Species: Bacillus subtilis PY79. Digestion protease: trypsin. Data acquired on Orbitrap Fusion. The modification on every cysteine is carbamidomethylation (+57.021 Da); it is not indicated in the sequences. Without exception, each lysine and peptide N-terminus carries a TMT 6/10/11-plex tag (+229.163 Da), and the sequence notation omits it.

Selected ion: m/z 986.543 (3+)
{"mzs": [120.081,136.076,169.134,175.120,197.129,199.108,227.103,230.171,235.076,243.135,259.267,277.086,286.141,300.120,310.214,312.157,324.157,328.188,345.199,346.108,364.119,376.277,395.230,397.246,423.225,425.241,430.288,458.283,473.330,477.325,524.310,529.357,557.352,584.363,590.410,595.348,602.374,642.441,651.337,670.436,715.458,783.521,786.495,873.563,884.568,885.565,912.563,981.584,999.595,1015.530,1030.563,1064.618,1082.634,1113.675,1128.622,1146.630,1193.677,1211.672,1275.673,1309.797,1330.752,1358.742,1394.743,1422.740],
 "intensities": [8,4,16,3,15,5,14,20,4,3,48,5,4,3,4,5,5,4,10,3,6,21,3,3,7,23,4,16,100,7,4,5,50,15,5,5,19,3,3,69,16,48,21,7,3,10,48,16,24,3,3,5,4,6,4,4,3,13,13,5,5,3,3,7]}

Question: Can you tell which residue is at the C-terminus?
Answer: K, lysine.

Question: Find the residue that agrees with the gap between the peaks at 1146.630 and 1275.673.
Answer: Measured gap 129.043 versus residue mass 129.043: a match to glutamate (E).

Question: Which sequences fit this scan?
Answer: DLVILESM(ox)EFPEPVIDVAIEPK, 0.99

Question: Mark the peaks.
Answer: 376.277: y1 +K, 473.330: y2 +P, 602.374: y3 +E, 715.458: y4 +I, 786.495: y5 +A, 885.565: y6 +V, 1113.675: y8 +ID, 1309.797: y10 +PV, 345.199: b1 +D, 458.283: b2 +L, 557.352: b3 +V, 670.436: b4 +I, 783.521: b5 +L, 912.563: b6 +E, 999.595: b7 +S, 1146.630: b8 +M(ox), 1275.673: b9 +E, 1422.740: b10 +F, 584.363: y3-H2O, 981.584: b7-H2O, 1082.634: b8-CH4SO, 1128.622: b8-H2O, 1211.672: b9-CH4SO, 1358.742: b10-CH4SO, 430.288: a2, 529.357: a3, 642.441: a4, 884.568: a6, 1394.743: a10, 169.134: internal PV-CO, 197.129: internal PV, 199.108: internal PE-CO, 227.103: internal PE, 235.076: internal SM(ox), 243.135: internal LE, 277.086: internal M(ox)E, 286.141: internal DVA, 310.214: internal PVI, 324.157: internal PEP, 328.188: internal VID, 346.108: internal ESM(ox)-H2O, 364.119: internal ESM(ox), 423.225: internal PEPV, 425.241: internal PVID, 524.310: internal PVIDV, 595.348: internal PVIDVA, 651.337: internal PEPVID, 120.081: Imm-F, 230.171: cleaved tag

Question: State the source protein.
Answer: Elongation factor G (fusA, P80868), residues 393 to 414.